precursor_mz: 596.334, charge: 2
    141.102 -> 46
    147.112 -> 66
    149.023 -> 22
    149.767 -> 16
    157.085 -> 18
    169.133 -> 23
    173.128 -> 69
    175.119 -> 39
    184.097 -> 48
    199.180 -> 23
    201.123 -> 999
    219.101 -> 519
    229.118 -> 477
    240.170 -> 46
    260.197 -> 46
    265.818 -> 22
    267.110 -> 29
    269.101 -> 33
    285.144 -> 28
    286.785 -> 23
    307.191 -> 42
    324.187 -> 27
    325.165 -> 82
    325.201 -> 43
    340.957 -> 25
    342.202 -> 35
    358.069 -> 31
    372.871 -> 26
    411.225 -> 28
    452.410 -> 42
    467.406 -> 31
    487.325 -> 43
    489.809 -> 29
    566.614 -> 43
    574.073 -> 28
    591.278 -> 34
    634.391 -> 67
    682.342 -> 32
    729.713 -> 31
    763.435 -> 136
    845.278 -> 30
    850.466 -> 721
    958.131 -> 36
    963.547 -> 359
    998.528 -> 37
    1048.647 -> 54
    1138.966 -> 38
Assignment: DLLSEFNLLK
Match confidence: 99%
Close rivals: none close
PTMs: none
Elemental formula: C55H90N12O17
Calculated mass: 1190.6547 Da
Backbone bonds with an ion: 7 of 9
Source protein: Proto-oncogene tyrosine-protein kinase receptor Ret (Ret, P35546)
Protein's organism: Mus musculus
Peaks accounted for: 201.123 [a2]; 850.466 [y7]; 229.118 [b2]; 963.547 [y8]; 763.435 [y6]; 634.391 [y5]; 147.112 [y1]; 260.197 [y2]; 487.325 [y4]; 342.202 [b3]; 411.225 [b4-H2O]

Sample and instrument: Material from Mus musculus was analysed. Experimental condition: material: RNA pull-down eluate from differentiated neuronal cell lysate; extract: desthiobiotinylated RNA affinity purification. Digested with trypsin. Spectrometer: Q Exactive HF. Peaks come from MaxQuant's processed lists, in which most multiply charged fragments are given as 1+.